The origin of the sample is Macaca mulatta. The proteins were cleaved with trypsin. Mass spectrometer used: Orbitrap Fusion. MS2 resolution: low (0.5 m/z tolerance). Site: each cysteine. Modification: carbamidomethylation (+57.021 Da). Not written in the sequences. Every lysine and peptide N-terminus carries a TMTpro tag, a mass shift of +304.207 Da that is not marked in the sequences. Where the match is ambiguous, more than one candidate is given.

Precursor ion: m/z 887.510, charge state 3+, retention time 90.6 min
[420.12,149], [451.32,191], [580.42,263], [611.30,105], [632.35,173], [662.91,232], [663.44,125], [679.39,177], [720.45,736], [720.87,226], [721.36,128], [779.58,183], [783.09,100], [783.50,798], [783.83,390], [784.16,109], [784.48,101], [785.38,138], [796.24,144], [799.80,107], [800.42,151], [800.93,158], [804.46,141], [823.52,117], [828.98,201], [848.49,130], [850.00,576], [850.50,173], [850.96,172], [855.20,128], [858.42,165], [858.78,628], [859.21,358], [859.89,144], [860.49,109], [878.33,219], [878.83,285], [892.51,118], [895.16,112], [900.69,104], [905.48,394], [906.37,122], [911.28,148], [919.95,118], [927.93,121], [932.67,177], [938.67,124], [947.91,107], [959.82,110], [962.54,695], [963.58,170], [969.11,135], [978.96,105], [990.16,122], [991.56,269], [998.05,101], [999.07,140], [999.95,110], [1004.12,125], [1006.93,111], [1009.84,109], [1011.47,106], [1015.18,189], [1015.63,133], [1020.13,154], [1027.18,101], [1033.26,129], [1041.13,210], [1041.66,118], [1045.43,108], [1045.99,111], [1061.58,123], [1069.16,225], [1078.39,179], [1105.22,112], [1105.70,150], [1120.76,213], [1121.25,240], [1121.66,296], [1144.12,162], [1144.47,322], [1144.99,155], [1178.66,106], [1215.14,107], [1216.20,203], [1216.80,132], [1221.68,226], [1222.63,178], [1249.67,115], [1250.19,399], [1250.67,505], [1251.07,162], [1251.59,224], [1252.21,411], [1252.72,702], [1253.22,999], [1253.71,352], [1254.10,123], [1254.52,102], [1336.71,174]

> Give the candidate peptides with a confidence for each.
DVLFLKDCVGPEVEK
P(correct): 99%

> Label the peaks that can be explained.
720.45 b7(2+), 962.54 y6, 850.00 b9(2+), 905.48 y5, 878.83 b10(2+), 991.56 b12(2+), 580.42 y2, 1121.25 y14(2+), 1221.68 y8, 1041.13 b13(2+), 451.32 y1, 1015.18 y12(2+), 779.58 b4, 1222.63 y8 M+1, 679.39 y3, 1336.71 y9, 632.35 b3, 963.58 y6 M+1, 800.42 b8(2+), 1105.70 b14(2+), 420.12 b1, 1061.58 y7, 906.37 y5 M+1, 892.51 b5, 611.30 y8(2+)

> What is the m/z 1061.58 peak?
m/z 1061.58 is labelled y7, which refers to the last 7 residues (VGPEVEK), charge 1+.

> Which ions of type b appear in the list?
b1, b3, b4, b5, b7, b8, b9, b10, b12, b13 and b14.

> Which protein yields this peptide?
Phosphoglycerate kinase (PGK1, I0FSL5), residues 92 to 106; number of other genes with the same peptide: 2.